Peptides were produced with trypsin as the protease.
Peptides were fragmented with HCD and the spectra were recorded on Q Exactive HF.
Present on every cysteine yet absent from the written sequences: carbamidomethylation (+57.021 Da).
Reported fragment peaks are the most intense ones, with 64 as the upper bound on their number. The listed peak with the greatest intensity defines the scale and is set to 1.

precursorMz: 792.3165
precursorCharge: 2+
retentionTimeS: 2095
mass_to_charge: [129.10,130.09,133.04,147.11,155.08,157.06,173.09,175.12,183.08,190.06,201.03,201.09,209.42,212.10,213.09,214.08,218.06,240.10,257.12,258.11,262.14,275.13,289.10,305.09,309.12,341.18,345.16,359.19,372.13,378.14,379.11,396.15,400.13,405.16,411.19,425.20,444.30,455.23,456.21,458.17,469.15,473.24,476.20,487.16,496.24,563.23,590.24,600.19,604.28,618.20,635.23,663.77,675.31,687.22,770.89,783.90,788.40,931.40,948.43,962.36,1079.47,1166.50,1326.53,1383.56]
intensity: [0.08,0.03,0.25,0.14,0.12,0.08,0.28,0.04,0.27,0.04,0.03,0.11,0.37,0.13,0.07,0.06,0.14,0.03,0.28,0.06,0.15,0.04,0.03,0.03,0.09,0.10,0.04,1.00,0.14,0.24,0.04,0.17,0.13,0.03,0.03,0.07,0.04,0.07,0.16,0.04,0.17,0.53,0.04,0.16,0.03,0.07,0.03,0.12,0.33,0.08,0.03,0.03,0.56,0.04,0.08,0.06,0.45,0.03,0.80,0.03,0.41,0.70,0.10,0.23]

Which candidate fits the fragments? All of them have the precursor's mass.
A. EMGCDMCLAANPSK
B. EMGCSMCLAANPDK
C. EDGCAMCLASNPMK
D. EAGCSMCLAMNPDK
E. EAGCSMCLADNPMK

Candidate D, EAGCSMCLAMNPDK. Ion types: b and y; matched: 2 for A, 4 for B, 1 for C, 15 for D and 12 for E.

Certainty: almost certain, 99%
Labelled peaks: 147.11 [y1] | 262.14 [y2] | 359.19 [y3] | 473.24 [y4] | 604.28 [y5] | 675.31 [y6] | 788.40 [y7] | 948.43 [y8] | 1079.47 [y9] | 1166.50 [y10] | 1326.53 [y11] | 663.77 [y11(2+)] | 1383.56 [y12] | 201.09 [b2] | 258.11 [b3] | 129.10 [y1-H2O] | 130.09 [y1-NH3] | 341.18 [y3-H2O] | 455.23 [y4-H2O] | 456.21 [y4-NH3] | 931.40 [y8-NH3] | 183.08 [b2-H2O] | 240.10 [b3-H2O] | 400.13 [b4-H2O] | 487.16 [b5-H2O] | 618.20 [b6-H2O] | 962.36 [b9-H2O] | 173.09 [a2] | 190.06 [internal GC-CO] | 212.10 [internal NP] | 213.09 [internal PD] | 218.06 [internal GC] | 289.10 [internal AGC] | 305.09 [internal GCS] | 345.16 [internal CLA] | 379.11 [internal CSM] | 405.16 [internal MCL] | 458.17 [internal MNPD] | 476.20 [internal MCLA] | 133.04 [C(cam) immonium]